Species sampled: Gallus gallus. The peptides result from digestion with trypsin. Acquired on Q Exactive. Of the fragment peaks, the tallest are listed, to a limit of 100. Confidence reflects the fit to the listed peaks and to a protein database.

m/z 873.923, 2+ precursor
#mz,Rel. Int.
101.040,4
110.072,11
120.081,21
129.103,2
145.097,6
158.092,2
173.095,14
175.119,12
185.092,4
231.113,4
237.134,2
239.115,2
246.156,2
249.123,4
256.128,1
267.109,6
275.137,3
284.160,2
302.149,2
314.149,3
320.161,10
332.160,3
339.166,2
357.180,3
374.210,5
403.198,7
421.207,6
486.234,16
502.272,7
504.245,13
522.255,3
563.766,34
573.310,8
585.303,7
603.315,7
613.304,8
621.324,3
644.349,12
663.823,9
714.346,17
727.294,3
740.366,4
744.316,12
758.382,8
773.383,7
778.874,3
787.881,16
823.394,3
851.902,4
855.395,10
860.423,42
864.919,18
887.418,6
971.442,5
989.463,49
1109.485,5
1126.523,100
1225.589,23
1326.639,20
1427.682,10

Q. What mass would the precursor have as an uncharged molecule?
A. The m/z less the proton mass (1.00728), all multiplied by 2, is 1745.831 Da.

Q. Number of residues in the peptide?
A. The peptide has 16 residues.

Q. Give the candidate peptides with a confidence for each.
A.
* TAFTTVHESEAAQQAR, probability 0.99

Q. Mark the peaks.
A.
y10: 1126.523
y9: 989.463
y8: 860.423
y10^2: 563.766
y11: 1225.589
immonium F: 120.081
y12: 1326.639
parent-H2O^2: 864.919
y13^2: 714.346
y14^2: 787.881
y9-H2O^2: 486.234
b5-H2O: 504.245
y6: 644.349
y1: 175.119
immonium H: 110.072
b3: 320.161
y13: 1427.682
y12^2: 663.823
b7: 758.382
y5: 573.310
y11^2: 613.304
b4-H2O: 403.198
y7: 773.383
y4: 502.272
b6-H2O: 603.315
a2: 145.097
b8: 887.418
b4: 421.207
int HE: 267.109
y10-NH3: 1109.485
y3: 374.210
int FT: 249.123
b7-H2O: 740.366
int FT-H2O: 231.113
b5: 522.255
y15^2: 823.394
y14-H2O^2: 778.874
b6: 621.324
y2: 246.156
b3-H2O: 302.149
int HE-CO: 239.115
int VH: 237.134
y1-NH3: 158.092